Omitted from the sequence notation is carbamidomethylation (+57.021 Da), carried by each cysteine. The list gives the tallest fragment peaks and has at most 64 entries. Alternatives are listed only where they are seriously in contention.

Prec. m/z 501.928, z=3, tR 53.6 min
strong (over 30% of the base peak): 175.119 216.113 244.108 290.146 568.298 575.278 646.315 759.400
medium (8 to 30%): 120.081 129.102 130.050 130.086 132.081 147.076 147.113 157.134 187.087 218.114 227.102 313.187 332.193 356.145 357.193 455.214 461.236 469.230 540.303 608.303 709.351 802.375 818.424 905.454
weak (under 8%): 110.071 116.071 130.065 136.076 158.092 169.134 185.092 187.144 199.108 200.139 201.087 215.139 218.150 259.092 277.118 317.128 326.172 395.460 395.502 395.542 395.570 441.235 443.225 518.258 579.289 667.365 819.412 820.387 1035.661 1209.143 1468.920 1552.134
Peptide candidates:
- VPEEIVQTFENAK (prob. 99%)
Modified residues: none | Cleavages seen: 10 of 12 | Protein's organism: Schistosoma mansoni
What each peak is: y1 147.113; y2 218.150; y3 332.193; y4 461.236; y5 608.303; y6 709.351; b3 326.172; b4 455.214; b5 568.298; b6 667.365; y1-H2O 129.102; y1-NH3 130.086; y2-H2O 200.139; y4-H2O 443.225; y7-NH3 820.387; a2 169.134; a5 540.303; immonium F 120.081
Further peaks fit a co-eluting peptide: GWLAGLDDR (2+, m/z 501.75): y1 175.119; b2 244.108; y2 290.146; b3 357.193; y4 518.258; y5 575.278; y6 646.315; y7 759.400

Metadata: The sample originates from Schistosoma mansoni. Experimental condition: material: esophageal fragment; time: adult, 45 days after mouse infection. Protein cleavage by trypsin.